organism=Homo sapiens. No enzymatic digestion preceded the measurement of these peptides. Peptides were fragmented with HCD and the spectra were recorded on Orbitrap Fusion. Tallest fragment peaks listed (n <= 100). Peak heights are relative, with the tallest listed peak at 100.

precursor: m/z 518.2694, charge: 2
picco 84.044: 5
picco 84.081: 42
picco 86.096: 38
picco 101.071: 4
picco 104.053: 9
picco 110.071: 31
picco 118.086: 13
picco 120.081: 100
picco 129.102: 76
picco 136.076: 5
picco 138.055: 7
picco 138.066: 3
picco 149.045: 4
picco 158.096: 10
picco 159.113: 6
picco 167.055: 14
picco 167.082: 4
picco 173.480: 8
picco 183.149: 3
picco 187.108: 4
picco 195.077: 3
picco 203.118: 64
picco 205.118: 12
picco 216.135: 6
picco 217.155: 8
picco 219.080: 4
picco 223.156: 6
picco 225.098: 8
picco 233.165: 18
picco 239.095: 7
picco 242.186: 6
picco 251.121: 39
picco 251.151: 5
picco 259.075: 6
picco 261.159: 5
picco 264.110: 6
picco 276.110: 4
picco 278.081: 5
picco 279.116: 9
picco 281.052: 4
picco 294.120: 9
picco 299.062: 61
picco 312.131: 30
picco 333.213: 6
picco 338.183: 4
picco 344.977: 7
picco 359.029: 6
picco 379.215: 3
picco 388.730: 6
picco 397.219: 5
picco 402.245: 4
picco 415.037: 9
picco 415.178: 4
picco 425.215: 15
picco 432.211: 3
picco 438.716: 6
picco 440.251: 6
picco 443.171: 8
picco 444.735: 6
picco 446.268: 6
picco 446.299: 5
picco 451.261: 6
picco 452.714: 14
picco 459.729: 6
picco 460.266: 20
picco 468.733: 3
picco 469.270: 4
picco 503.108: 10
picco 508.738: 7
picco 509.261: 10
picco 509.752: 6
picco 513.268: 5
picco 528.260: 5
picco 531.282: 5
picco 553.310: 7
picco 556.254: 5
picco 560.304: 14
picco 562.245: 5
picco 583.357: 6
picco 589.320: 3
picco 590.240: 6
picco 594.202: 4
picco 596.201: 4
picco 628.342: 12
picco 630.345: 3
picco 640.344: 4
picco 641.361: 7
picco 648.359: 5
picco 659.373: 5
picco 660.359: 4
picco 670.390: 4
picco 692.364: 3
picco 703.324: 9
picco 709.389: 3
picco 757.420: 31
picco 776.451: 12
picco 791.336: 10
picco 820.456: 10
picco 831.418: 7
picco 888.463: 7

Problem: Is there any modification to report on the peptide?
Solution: No modification to report.

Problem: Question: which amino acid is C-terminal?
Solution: Residue: valine (V).

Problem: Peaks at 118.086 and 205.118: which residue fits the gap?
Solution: The gap amounts to 87.032; the matching residue is serine (S) at residue mass 87.032.

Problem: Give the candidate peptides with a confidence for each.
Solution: FMSSHIKSV
ID confidence: 99%

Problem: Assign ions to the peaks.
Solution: 84.081: K-NH3 immonium; 86.096: L/I immonium; 104.053: M immonium; 110.071: H immonium; 118.086: y1; 120.081: F immonium; 187.108: y2-H2O; 205.118: y2; 251.121: a2; 279.116: b2; 294.120: internal SSH-H2O; 312.131: internal SSH; 333.213: y3; 338.183: internal SHI; 379.215: y7^2; 425.215: internal SSHI; 443.171: internal MSSH; 444.735: y8^2; 446.299: y4; 459.729: b8^2; 509.261: precursor-H2O^2; 509.752: precursor-NH3^2; 562.245: a5; 583.357: y5; 590.240: b5; 670.390: y6; 703.324: b6; 757.420: y7; 831.418: b7; 888.463: y8
Another precursor seems to contribute: FLKESSKVV, charge 2, m/z 518.81; its peaks: 217.155: y2; 261.159: b2; 648.359: y6; 692.364: b6; 776.451: y7; 820.456: b7